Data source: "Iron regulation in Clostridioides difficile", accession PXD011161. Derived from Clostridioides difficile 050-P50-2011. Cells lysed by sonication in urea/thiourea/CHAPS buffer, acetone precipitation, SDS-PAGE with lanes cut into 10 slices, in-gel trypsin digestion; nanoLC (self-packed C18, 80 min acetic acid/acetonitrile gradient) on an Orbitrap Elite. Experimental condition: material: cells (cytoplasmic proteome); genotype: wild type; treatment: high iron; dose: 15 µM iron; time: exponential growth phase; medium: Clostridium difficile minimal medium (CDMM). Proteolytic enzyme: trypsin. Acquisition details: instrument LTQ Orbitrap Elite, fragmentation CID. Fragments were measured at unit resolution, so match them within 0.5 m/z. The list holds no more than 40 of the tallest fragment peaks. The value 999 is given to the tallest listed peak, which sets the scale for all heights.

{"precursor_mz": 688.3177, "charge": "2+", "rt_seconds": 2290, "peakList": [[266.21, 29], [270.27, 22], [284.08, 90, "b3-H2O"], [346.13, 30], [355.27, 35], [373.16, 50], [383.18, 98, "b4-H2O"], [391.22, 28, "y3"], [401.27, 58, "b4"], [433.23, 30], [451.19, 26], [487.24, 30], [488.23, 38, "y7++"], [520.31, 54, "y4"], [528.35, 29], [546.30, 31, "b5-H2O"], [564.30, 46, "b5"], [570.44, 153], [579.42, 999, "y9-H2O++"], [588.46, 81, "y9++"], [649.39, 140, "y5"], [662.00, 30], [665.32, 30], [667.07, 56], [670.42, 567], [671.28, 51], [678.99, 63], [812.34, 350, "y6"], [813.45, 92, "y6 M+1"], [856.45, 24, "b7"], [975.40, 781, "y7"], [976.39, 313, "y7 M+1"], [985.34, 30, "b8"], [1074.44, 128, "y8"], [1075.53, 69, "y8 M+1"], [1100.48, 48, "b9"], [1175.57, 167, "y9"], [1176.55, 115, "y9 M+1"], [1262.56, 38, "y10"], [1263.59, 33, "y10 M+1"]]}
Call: ISTVYYEEDEK [very strong]
Chemical formula: C61H90N12O24
Cleavages seen: 9 of 10
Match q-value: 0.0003
Order taken from the database: E10-K11